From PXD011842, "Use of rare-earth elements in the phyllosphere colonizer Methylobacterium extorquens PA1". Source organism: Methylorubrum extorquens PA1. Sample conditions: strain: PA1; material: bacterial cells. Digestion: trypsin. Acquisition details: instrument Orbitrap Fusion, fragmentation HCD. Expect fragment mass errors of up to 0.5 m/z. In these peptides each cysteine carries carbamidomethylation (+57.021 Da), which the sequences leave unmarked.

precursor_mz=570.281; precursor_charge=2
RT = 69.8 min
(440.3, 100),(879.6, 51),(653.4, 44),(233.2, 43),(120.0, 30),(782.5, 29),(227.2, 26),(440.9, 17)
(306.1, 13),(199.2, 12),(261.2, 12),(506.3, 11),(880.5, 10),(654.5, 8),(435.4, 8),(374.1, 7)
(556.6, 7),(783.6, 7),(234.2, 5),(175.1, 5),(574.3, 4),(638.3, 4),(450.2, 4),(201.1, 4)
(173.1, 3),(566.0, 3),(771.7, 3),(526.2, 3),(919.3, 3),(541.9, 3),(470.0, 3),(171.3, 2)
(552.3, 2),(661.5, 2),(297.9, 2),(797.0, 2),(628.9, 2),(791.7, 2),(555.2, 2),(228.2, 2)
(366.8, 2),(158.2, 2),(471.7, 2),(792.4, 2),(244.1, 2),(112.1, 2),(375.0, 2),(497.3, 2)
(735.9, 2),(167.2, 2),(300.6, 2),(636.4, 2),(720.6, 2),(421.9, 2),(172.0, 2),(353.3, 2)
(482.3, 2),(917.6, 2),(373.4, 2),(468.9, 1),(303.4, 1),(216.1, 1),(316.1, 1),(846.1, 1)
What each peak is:
y1 +R: 175.1
y2 +M: 306.1
y3 +E: 435.4
y4 +A: 506.3
y5 +F: 653.4
y6 +E: 782.5
y7 +P: 879.6
y7²⁺: 440.3
b2 +FL: 261.2
y1-NH3: 158.2
a2: 233.2
y5 M+1: 654.5
y6 M+1: 783.6
y7 M+1: 880.5
Candidate: FLPEFAEMR [confident]
Mods: none
Formula: C53H78N12O14S
Calculated monoisotopic mass: 1138.5481 Da